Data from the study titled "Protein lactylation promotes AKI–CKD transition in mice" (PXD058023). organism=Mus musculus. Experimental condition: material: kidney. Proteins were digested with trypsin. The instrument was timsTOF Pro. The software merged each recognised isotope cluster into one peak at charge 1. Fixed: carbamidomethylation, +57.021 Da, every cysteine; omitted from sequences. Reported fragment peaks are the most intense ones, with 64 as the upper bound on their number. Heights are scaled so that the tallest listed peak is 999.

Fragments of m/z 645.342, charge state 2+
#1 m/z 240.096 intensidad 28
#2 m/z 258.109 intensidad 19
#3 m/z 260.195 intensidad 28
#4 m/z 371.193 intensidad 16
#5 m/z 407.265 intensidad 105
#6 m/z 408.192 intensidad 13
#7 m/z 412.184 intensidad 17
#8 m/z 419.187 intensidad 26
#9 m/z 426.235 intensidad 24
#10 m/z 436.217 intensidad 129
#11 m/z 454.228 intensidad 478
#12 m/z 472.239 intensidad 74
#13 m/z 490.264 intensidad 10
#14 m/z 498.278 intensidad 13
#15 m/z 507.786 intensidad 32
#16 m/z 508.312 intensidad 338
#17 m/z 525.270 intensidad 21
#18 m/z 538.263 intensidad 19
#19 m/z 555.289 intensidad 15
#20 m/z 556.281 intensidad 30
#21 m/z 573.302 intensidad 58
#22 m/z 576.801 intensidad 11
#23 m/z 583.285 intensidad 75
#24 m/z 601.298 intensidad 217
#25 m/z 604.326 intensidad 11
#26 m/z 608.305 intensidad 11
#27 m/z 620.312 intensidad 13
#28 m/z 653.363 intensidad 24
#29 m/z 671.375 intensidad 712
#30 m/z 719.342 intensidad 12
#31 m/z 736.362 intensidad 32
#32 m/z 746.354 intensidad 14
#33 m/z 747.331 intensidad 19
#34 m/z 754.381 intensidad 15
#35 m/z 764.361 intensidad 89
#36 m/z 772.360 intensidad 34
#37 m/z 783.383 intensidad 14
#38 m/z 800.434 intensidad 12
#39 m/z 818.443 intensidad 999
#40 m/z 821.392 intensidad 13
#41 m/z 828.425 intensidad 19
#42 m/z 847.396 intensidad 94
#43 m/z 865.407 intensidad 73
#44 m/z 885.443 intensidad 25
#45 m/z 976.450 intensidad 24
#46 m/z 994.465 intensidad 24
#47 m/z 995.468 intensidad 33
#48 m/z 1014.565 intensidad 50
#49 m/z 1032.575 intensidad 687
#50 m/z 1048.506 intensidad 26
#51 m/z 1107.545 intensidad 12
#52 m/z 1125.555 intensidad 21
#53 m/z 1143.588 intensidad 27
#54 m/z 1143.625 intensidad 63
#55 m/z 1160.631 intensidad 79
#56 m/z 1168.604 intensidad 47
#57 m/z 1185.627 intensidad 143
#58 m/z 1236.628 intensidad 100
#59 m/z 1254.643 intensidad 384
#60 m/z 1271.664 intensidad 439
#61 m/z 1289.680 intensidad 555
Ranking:
- EQK[hydroxyisobutyryl]FYTFLK (90%)
Mods: hydroxyisobutyrylation on K3; Elemental formula: C63H92N12O17; Theoretical neutral mass: 1288.6703 Da; Backbone bonds with an ion: 7 of 8; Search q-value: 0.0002; Protein match: Glutathione peroxidase 3 (Gpx3, P46412)
Ion assignments:
818.443: y6
671.375: y5
1032.575: y7
1289.680: precursor
454.228: b3-18
508.312: y4
601.298: b4-18
407.265: y3
764.361: b5-18
1160.631: y8
472.239: b3
865.407: b6-18
1014.565: y7-18
507.786: y7-18^2+
260.195: y2
240.096: b2-18
653.363: y5-18
525.270: K[hydroxyisobutyryl]FY internal
1125.555: b8-18
258.109: b2
412.184: FYT internal
800.434: y6-18
490.264: QK[hydroxyisobutyryl]F internal